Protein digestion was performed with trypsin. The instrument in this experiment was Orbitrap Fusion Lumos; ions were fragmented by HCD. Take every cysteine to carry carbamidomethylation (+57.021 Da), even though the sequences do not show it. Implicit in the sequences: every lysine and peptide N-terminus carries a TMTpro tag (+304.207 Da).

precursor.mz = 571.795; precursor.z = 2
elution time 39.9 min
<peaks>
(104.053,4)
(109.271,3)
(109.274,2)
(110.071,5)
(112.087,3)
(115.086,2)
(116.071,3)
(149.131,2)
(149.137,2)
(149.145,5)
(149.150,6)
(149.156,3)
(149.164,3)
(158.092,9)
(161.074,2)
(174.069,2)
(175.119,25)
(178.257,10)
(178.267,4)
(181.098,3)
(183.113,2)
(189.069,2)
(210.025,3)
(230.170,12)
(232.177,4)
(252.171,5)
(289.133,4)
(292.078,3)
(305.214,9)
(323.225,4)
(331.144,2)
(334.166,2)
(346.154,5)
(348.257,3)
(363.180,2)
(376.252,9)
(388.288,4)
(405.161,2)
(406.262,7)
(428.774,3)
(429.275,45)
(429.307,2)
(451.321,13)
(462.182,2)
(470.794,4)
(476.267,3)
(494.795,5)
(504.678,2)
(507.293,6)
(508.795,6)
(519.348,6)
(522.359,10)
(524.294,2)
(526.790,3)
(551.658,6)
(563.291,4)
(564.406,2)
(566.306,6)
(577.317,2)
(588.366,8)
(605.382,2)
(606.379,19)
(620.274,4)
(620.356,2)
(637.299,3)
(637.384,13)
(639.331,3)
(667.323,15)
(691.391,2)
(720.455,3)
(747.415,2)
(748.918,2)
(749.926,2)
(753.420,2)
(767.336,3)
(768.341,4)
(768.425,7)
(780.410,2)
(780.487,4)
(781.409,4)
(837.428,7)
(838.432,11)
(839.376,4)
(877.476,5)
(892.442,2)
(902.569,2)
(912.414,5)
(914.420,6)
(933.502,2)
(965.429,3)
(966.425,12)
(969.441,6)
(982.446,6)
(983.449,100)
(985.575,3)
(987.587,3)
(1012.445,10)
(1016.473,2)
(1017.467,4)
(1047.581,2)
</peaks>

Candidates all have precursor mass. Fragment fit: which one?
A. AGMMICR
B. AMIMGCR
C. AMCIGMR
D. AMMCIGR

Selected: C, AMCIGMR. Matched b and y ions: 3 for A, 4 for B, 9 for C and 4 for D.

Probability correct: 99%
Labelled peaks: y1 = 175.119, b3 = 667.323, b1 = 376.252, y1-17 = 158.092, tag ion = 305.214, b5 = 837.428, b2 = 507.293, y3-17 = 346.154, Imm-M = 104.053, y2-17 = 289.133, y4 = 476.267, Imm-R-17 = 112.087, a1 = 348.257, a3 = 639.331, y6 = 767.336, b4 = 780.410, y3 = 363.180